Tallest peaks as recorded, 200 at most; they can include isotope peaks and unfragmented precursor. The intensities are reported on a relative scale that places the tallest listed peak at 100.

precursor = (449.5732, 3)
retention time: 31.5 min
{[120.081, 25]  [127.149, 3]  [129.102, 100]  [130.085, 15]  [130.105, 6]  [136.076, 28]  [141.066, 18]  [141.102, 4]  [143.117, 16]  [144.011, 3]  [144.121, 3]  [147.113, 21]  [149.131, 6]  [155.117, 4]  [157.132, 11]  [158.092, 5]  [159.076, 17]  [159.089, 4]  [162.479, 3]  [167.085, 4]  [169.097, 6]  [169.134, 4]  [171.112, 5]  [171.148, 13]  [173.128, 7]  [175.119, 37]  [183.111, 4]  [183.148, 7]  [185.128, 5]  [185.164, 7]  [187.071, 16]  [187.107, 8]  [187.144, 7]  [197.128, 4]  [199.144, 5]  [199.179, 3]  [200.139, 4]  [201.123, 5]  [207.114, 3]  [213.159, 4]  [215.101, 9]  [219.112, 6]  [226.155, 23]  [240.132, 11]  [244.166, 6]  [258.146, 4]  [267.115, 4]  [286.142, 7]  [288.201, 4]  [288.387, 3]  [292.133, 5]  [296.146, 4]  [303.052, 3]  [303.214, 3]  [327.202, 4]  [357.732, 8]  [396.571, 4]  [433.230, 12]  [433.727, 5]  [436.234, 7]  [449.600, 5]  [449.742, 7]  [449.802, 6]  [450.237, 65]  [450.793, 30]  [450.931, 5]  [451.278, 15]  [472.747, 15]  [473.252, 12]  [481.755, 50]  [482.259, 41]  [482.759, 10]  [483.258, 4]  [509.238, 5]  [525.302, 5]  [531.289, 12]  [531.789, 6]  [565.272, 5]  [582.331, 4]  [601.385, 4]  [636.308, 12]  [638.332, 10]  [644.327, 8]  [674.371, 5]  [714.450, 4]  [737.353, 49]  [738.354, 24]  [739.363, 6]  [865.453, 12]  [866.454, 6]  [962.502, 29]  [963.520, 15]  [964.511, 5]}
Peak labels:
- 175.119: y1+ +R
- 436.234: y3+ +NF
- 565.272: y4+ +E
- 636.308: y5+ +A
- 737.353: y6+ +T
- 865.453: y7+ +K
- 433.230: y7++
- 962.502: y8+ +P
- 481.755: y8++
- 531.289: y9++ +V
- 638.332: y11++ +DV
- 187.071: b2+ +AD
- 286.142: b3+ +V
- 158.092: y1-NH3+
- 472.747: y8-H2O++
- 159.076: a2+
- 258.146: a3+
- 327.202: internal PKT
- 120.081: imm F
- 433.727: y7++ iso1
- 473.252: y8-H2O++ iso1
- 482.259: y8++ iso1
- 482.759: y8++ iso2
- 483.258: y8++ iso3
- 531.789: y9++ iso1
- 738.354: y6+ iso1
- 739.363: y6+ iso2
- 866.454: y7+ iso1
Plausible peptides:
- ADVVPKTAENFR (high, 99%)
Molecular formula: C59H95N17O19
Error: -0.9 ppm
Explained intensity: 41%
Cleavages seen: 10 of 11
Stretches of unproven order: N10-F11

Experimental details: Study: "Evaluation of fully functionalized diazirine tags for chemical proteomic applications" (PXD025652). Taxonomy: Homo sapiens. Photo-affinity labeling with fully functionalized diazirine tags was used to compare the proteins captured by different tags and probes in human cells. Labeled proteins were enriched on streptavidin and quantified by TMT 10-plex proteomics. The digest was prepared with trypsin. Recorded with HCD fragmentation (instrument: Orbitrap Fusion Lumos).